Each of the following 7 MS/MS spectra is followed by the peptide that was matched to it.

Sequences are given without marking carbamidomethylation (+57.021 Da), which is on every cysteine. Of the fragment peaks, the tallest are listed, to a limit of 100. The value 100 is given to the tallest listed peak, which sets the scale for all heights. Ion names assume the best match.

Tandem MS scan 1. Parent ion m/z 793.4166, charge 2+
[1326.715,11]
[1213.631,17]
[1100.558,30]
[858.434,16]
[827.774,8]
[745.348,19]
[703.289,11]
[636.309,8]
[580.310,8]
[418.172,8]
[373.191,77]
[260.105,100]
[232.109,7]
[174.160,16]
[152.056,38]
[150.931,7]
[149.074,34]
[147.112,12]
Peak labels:
147.112  y1
232.109  a2
260.105  b2
373.191  b3
745.348  y7
858.434  y8
1100.558  y10
1213.631  y11
1326.715  y12
Interpretation: MQLLEIITHDGTSK, 0.90
PTMs: none
Calculated mass: 1584.8181 Da
Matched intensity: 68%
Residues the ladder does not order: M1-Q2, E5-I6, T8-S13

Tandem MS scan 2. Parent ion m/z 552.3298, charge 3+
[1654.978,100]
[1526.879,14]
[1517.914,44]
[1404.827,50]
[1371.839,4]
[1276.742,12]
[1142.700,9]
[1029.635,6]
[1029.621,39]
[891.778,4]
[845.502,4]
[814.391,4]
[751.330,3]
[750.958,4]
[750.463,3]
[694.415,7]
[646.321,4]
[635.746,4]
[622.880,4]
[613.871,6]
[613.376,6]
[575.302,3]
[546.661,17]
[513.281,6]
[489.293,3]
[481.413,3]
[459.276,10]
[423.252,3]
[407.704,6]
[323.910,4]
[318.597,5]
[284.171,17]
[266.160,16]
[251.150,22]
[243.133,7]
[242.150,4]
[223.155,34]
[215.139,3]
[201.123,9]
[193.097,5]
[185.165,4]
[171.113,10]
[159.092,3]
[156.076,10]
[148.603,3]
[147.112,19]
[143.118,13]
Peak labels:
147.112  y1
215.139  internal LT
223.155  a2
243.133  internal LE
251.150  b2
266.160  y2-18
284.171  y2
423.252  b7^2
489.293  b4-17
513.281  y4
546.661  p-17^3
613.376  b11-18^2
613.871  b11-17^2
694.415  y12-17^2
750.463  y13-18^2
750.958  y13-17^2
845.502  b7
1029.621  b9
1142.700  b10
1404.827  y12
1517.914  y13
1654.978  p
Interpretation: HIVRPLEALLTQHK, 0.99
PTMs: none
Calculated mass: 1653.9679 Da
Matched intensity: 74%
From protein: Putative H/ACA ribonucleoprotein complex subunit 4 (dkc-1, O17919)
Species: Caenorhabditis elegans
Residues the ladder does not order: V3-E7, A8-L9, T11-Q12

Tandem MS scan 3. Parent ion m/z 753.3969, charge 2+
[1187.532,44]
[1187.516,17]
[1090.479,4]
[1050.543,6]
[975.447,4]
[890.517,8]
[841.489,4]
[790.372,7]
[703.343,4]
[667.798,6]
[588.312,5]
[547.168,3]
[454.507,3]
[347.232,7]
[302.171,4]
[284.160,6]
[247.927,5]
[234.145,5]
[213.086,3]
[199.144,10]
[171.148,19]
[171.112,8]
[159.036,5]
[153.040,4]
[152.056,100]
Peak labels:
171.148  a2
199.144  b2
234.145  y2
347.232  y3
890.517  y8
1050.543  y9
Interpretation: VVEQCTSEIILSK, 0.90
PTMs: only the fixed ones
Calculated mass: 1504.7807 Da
Matched intensity: 19%
From protein: Cell division cycle 5-like protein (cdc-5l, G5EFC4)
Species: Caenorhabditis elegans
Residues the ladder does not order: E3-Q4, T6-I10, S12-K13

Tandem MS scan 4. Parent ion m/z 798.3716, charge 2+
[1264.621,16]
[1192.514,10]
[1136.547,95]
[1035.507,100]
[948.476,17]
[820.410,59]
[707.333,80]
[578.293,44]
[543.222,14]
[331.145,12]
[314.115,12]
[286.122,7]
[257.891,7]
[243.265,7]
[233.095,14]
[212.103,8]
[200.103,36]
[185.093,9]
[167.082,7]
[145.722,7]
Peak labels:
200.103  internal AQ
233.095  a2
314.115  b3-18
331.145  internal MAQ
543.222  b5-18
578.293  y5
707.333  y6
820.410  y7
948.476  y8
1035.507  y9
1136.547  y10
1264.621  y11
Interpretation: EMAQTSQIESTSQR, 0.99
PTMs: none
Calculated mass: 1594.7257 Da
Matched intensity: 89%
From protein: Replication factor C subunit 3 (rfc-3, Q18547)
Species: Caenorhabditis elegans
Residues the ladder does not order: E1-A3, S10-R14

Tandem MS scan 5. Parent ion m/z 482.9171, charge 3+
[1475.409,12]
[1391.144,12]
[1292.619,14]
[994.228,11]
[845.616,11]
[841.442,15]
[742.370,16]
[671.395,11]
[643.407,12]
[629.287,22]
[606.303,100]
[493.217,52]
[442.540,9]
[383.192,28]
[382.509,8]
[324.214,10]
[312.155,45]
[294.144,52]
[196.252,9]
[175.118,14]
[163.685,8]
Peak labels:
175.118  y1
493.217  y4
606.303  y5
629.287  b5
742.370  b6
841.442  b7
Interpretation: DIRDELVLCSAR, 0.90
PTMs: only the fixed ones
Calculated mass: 1445.7297 Da
Matched intensity: 47%
From protein: NUP160 middle TPR domain-containing protein (npp-6, Q8T8M4)
Species: Caenorhabditis elegans
Residues the ladder does not order: D1-E5, C9-A11

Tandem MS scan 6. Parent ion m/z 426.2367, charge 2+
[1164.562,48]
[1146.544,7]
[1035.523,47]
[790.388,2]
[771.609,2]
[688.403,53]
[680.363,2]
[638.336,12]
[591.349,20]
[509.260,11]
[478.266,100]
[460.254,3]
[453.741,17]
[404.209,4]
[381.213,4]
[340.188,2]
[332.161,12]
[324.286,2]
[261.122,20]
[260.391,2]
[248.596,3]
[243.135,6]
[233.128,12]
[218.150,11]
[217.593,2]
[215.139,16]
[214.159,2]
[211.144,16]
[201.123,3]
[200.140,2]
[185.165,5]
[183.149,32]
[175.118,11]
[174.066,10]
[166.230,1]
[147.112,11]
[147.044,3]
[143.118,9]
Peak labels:
147.112  y1
183.149  internal PI-28
200.140  y2-18
201.123  y2-17
211.144  internal PI
218.150  y2
233.128  a2
261.122  b2
332.161  internal PYA
381.213  y3
460.254  y4-18
478.266  y4
591.349  y5
688.403  y6
Interpretation: YPIPYAK, 0.99
PTMs: none
Calculated mass: 850.4589 Da
Matched intensity: 57%
From protein: Cyclin-dependent kinase 8 (cdk-8, P90866)
Species: Caenorhabditis elegans
Residues the ladder does not order: none

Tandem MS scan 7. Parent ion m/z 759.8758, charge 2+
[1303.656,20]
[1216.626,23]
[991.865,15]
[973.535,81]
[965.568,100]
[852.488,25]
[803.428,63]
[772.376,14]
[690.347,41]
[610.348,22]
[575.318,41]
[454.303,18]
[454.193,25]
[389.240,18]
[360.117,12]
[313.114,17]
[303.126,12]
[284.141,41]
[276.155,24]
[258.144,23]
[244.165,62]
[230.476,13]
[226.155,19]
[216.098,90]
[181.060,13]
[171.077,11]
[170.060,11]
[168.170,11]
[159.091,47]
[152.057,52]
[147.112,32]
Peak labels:
147.112  y1
159.091  imm W
216.098  b2
258.144  y2-18
276.155  y2
303.126  b3
389.240  y3
575.318  y4
690.347  y5
803.428  y6
973.535  y8
1216.626  y10
1303.656  y11
Interpretation: TNSNEGLLDWIEK, 0.99
PTMs: none
Calculated mass: 1517.7362 Da
Matched intensity: 52%
From protein: Deoxyribonuclease TATDN2 (CELE_Y24F12A.1, Q9U2Q7)
Species: Caenorhabditis elegans
Residues the ladder does not order: T1-N2, N4-E5, G6-L7

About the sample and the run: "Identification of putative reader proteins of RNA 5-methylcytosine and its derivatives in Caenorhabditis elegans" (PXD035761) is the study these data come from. Sample origin: Caenorhabditis elegans. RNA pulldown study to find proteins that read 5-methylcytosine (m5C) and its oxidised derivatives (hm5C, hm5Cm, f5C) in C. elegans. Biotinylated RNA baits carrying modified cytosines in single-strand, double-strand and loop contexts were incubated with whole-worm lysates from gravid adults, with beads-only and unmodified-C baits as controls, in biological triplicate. Whole-worm lysate pulldown with biotinylated modified RNA baits; TCEP reduction, iodoacetamide alkylation, Lys-C/trypsin digestion, C18 desalting; nano RP-LC (50 cm EASY-Spray C18, 4 h gradient) on Q Exactive, DDA top-15 HCD; MaxQuant, iBAQ. The peptides come from proteins digested with trypsin. The peptides were measured on Q Exactive. Fragment m/z values are singly charged equivalents where a charge could be assigned, and as recorded otherwise.